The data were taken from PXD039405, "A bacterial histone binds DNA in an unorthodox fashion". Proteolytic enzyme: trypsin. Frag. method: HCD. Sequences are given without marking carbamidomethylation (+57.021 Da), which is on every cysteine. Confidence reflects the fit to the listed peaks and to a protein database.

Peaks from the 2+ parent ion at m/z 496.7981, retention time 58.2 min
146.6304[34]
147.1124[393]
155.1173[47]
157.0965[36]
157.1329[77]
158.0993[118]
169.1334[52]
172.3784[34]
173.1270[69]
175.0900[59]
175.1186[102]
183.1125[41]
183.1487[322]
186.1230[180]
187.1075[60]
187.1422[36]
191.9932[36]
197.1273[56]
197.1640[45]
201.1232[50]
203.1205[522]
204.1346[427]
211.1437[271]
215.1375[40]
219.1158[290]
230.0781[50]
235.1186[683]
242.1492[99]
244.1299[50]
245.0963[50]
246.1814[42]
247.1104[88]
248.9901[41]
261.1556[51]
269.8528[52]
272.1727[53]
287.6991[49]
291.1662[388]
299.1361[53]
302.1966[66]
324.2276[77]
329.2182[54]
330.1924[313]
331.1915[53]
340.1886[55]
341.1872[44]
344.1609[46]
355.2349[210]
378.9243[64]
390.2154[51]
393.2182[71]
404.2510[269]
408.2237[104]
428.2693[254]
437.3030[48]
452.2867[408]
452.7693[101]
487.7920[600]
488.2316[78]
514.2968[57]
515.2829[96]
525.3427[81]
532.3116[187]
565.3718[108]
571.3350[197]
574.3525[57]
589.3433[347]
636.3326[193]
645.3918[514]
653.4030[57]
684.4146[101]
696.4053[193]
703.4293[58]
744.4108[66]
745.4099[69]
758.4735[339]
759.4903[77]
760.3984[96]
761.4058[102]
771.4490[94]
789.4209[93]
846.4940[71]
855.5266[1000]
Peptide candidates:
1. HPLLQLSGK, secure
Chemical formula: C45H77N13O12 | Theoretical neutral mass: 991.5815 Da | Explained intensity: 67% | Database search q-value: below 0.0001 | Precursor neutral mass: 991.582 Da | Order taken from the database: none
Peak labels: 147.11 = y1 | 204.13 = y2 | 291.17 = y3 | 404.25 = y4 | 532.31 = y5 | 645.39 = y6 | 758.47 = y7 | 855.53 = y8 | 428.27 = y8++ | 235.12 = b2 | 589.34 = b5 | 846.49 = b8 | 186.12 = y2-H2O | 187.11 = y2-NH3 | 514.30 = y5-H2O | 515.28 = y5-NH3 | 330.19 = b3-H2O | 571.34 = b5-H2O | 684.41 = b6-H2O | 771.45 = b7-H2O | 487.79 = precursor-H2O++ | 173.13 = int. LS-CO | 183.11 = int. LS-H2O | 183.15 = int. PL-CO | 201.12 = int. LS | 211.14 = int. PL | 242.15 = int. LQ | 324.23 = int. PLL | 355.23 = int. LLQ | 452.29 = int. PLLQ | 565.37 = int. PLLQL